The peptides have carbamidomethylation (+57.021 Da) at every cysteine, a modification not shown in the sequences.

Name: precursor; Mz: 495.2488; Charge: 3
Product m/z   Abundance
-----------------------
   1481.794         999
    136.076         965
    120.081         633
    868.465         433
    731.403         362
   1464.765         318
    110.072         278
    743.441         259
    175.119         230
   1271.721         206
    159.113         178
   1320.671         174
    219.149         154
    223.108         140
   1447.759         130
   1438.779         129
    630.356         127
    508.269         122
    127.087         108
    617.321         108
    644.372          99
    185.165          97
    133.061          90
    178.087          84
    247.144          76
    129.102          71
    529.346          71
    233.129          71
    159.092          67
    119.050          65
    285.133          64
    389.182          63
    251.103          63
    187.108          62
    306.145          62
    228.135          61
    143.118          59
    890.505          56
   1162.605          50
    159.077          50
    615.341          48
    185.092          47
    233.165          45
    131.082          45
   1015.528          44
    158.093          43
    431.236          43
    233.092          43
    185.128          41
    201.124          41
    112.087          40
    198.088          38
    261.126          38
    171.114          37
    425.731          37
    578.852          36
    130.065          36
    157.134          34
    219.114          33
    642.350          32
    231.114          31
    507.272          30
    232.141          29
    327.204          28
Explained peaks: imm H 110.072, imm R-17 112.087, imm F 120.081, internal-SA-28 131.082, imm Y 136.076, y(1)-17 158.093, internal-SA 159.077, y(1) 175.119, internal-AF 219.114, a(2) 223.108, b(2)-18 233.092, b(2) 251.103, internal-FH 285.133, internal-SAF 306.145, y(7)-18(2+) 425.731, y(8)(2+) 508.269, y(4) 529.346, y(10)(2+) 617.321, y(5) 644.372, y(6) 731.403, y(7) 868.465, y(8) 1015.528, y(9) 1162.605, y(11) 1320.671
Match: YSAFFHSDLLQR, probability 99%
Modified residues: none
Theoretical neutral mass: 1482.7256 Da
Error: -0.7 ppm
Bonds covered: 9 of 11
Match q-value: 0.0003
Protein match: Phenazine biosynthesis protein PhzD1 (phzD1, P0DPB9)
Organism: Pseudomonas aeruginosa

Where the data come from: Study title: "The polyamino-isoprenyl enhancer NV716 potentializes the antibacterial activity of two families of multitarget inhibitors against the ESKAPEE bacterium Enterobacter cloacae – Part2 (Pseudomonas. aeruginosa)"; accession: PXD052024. Material from Pseudomonas aeruginosa BWHPSA046 was analysed. The sample: strain: PAO1; material: total cell lysate; extract: streptavidin enrichment of desthiobiotin-clicked proteins. Enzymatic digestion was performed using trypsin. Instrument = Q Exactive Plus. Fragment m/z values are singly charged equivalents where a charge could be assigned, and as recorded otherwise.